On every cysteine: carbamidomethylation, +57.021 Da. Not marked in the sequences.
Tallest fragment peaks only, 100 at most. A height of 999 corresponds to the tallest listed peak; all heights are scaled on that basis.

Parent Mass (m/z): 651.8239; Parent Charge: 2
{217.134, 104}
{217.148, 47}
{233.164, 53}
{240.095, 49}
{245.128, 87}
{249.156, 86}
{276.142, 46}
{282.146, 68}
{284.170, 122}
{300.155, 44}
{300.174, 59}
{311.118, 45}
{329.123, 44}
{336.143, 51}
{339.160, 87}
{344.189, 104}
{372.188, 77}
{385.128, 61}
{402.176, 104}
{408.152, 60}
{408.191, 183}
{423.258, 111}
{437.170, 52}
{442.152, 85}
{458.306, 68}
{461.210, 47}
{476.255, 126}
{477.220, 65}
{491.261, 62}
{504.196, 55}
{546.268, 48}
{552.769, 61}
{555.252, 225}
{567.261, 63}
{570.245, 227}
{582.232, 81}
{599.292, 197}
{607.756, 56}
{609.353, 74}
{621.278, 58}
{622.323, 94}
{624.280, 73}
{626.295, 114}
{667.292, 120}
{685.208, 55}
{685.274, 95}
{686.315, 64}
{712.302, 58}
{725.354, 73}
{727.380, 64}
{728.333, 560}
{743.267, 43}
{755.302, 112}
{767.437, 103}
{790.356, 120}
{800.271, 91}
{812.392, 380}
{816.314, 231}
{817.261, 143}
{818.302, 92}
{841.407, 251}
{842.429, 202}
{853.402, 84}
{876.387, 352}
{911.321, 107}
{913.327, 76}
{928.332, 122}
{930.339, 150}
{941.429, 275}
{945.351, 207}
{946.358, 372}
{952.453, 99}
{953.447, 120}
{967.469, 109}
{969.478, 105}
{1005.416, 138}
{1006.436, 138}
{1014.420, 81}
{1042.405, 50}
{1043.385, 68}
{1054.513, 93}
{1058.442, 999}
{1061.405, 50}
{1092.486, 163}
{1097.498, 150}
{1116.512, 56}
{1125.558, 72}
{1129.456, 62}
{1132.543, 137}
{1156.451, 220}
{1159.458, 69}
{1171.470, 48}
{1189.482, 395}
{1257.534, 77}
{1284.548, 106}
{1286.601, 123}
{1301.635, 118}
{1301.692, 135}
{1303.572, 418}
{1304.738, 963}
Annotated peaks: 284.170 is y2; 599.292 is y4; 728.333 is y5; 841.407 is y6; 952.453 is y7-NH3; 969.478 is y7; 1132.543 is y8
Candidate sequences:
  GIYQIEWEHK	fairly high, 90%
Mods: none | Calculated mass: 1301.6404 Da | Precursor error: -5.5 ppm | Intensity explained: 11% | Backbone bonds with an ion: 6 of 9 | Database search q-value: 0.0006 | Source protein: Cilia- and flagella-associated protein 43 (Cfap43, E9Q7R9) | Species: Mus musculus

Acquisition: Species: Mus musculus. Conditions of this sample: material: sperm from caudal epididymis; time: 8 weeks old; multiplexed genotypes: Tmem232 knockout and wild type. Digestion: trypsin. Data were collected on timsTOF Pro. Charge deconvolution was applied to those fragments whose charge was readable.